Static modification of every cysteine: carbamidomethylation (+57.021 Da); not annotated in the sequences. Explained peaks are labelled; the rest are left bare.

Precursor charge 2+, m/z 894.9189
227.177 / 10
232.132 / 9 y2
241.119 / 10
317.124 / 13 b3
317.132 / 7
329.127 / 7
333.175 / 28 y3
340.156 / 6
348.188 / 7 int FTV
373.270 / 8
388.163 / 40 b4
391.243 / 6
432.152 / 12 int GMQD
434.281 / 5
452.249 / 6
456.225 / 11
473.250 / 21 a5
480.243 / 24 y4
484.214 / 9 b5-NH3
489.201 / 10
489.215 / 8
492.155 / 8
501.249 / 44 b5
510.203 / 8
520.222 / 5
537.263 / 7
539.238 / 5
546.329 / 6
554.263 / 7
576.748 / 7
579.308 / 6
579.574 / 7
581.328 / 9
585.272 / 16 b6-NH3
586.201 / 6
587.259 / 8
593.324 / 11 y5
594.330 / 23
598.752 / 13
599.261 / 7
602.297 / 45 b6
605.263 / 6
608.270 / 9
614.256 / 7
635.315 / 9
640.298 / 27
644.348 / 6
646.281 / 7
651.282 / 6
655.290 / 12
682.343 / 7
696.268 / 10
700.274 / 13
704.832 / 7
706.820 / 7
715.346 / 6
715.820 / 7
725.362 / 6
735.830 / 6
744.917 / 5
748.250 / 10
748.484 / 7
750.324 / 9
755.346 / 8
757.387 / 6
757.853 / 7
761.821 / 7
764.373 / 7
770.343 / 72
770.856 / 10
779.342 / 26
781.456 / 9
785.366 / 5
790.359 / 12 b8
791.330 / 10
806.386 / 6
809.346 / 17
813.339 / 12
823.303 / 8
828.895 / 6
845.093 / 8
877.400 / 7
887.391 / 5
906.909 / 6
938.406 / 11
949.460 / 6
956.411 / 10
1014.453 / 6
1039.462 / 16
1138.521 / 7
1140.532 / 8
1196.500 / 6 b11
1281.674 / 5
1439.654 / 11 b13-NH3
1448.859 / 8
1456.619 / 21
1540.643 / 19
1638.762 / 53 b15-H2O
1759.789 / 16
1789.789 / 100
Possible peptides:
* AMNAITGMQDYLFTVN (very strong)
Elemental formula: C78H121N19O25S2
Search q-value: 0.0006
Source protein: Uncharacterized protein (Amuc_1100, B2UR41)
Protein positions: 219-234
Species: Akkermansia muciniphila
Specificity: one end was not made by the enzyme
Order taken from the database: A1-N3, G7-M8, Q9-Y11, V15-N16

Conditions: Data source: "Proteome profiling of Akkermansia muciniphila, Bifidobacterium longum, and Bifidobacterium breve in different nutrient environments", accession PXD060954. Sample: Akkermansia muciniphila ATCC BAA-835. Experimental condition: strain: ATCC BAA-835; treatment: monoculture; medium: BHI base medium; material: cell pellet; time: 24 h. Digestion protease: trypsin. Instrument used: timsTOF Pro.